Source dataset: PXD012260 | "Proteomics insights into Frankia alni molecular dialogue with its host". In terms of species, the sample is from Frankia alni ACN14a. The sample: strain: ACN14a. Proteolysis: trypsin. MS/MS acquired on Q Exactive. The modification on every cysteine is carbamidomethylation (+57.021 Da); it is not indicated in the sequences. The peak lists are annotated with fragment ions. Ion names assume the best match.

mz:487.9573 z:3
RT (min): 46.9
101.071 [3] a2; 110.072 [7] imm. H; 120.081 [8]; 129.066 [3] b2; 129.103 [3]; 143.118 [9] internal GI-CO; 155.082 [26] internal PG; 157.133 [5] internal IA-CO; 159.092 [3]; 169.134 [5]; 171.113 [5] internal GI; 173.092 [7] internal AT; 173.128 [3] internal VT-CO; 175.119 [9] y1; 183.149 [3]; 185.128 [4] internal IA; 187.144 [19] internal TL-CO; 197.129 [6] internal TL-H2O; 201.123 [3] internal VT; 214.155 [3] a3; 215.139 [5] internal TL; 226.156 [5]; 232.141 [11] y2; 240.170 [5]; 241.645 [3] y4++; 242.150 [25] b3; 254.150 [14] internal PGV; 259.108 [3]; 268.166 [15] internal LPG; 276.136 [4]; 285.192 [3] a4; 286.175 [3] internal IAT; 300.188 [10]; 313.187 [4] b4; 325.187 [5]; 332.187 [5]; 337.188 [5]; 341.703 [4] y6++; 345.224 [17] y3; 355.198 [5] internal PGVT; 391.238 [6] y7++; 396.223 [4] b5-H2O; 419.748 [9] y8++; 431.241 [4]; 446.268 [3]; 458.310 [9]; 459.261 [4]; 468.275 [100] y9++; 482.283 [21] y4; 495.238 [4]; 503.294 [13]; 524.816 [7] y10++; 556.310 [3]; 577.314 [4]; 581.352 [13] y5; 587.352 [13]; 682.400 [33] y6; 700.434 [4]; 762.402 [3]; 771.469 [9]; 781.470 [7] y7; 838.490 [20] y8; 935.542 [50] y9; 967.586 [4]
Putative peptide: AGIATLPGVTVHLGR (99%)
Mods: none
Chemical formula: C65H112N20O18
Calculated monoisotopic mass: 1460.8463 Da
Precursor mass error: +2.5 ppm
Explained intensity: 78%
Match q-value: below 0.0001
Protein match: 3-(3-hydroxy-phenyl)propionate hydroxylase, FAD/NAD(P)-binding (FRAAL2325, Q0RNB5)
Observed mass: 1460.850 Da
Stretches of unproven order: A1-G2